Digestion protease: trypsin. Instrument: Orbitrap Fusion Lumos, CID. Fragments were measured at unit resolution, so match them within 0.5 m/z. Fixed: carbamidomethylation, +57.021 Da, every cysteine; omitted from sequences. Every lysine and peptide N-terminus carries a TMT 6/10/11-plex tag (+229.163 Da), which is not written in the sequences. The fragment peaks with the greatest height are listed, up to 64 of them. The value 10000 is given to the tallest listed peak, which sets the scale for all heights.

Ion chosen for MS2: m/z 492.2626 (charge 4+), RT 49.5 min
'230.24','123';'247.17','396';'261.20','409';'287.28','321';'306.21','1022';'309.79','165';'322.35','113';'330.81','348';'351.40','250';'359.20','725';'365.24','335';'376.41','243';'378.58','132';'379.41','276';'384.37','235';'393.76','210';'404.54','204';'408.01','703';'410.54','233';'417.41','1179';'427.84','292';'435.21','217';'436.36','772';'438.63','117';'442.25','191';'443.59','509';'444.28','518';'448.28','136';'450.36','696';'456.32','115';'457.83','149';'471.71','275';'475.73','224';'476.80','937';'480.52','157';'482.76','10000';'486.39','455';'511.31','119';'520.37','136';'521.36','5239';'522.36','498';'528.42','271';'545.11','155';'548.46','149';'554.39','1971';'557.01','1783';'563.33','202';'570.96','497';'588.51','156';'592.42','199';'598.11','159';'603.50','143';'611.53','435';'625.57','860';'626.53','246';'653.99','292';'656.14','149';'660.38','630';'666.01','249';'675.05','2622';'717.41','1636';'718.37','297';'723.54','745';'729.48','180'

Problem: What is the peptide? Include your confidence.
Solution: GPHPPGGLLGHGPQEMR
Conf.: confident, 99%

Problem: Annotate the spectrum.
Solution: b1 = 287.28; y2 = 306.21; b2 = 384.37; b11+++ or y3-H2O = 417.41; y3 = 435.21; y14-H2O+++ = 476.80; y14+++ = 482.76; b3 = 521.36; b3 isotope = 522.36; b15+++ = 554.39; b10++ = 557.01; y4 = 563.33; b11++ = 625.57; y5 = 660.38; y13++ = 675.05; y6 = 717.41; y6 isotope = 718.37; y14++ = 723.54

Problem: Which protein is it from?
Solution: pre-mRNA 3' end processing protein WDR33 (WDR33, Q9C0J8), residues 812 to 828.

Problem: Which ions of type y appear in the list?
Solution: y2, y3, y4, y5, y6, y13 and y14.